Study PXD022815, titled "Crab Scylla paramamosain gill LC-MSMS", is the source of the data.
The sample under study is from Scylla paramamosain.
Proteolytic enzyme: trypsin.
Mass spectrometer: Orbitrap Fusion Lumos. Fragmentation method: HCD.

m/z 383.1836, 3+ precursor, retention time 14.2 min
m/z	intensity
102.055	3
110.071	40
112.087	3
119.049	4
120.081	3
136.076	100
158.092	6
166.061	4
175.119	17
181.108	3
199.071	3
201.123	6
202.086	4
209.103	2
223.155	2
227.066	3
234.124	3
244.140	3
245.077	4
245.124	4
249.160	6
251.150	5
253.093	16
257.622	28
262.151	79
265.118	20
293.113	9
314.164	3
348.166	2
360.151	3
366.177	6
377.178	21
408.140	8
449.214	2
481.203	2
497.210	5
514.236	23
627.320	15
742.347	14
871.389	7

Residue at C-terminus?
The residue is arginine (R).

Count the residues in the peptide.
It contains 9 residues.

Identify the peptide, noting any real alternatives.
#1 IYEDIHDSR	0.99

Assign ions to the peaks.
102.06 -> Imm-E, 110.07 -> Imm-H, 112.09 -> Imm-R-NH3, 136.08 -> Imm-Y, 158.09 -> y1-NH3, 175.12 -> y1, 223.16 -> int IH-CO, 227.07 -> int ED-H2O, 244.14 -> y2-H2O, 245.08 -> int ED, 245.12 -> y2-NH3, 249.16 -> a2, 251.15 -> int IH, 253.09 -> int HD, 257.62 -> y4++, 262.15 -> y2, 265.12 -> int YE-CO, 293.11 -> int YE, 314.16 -> y5++, 360.15 -> y3-NH3, 366.18 -> int DIH, 377.18 -> y3, 408.14 -> int YED, 481.20 -> int DIHD, 497.21 -> y4-NH3, 514.24 -> y4, 627.32 -> y5, 742.35 -> y6, 871.39 -> y7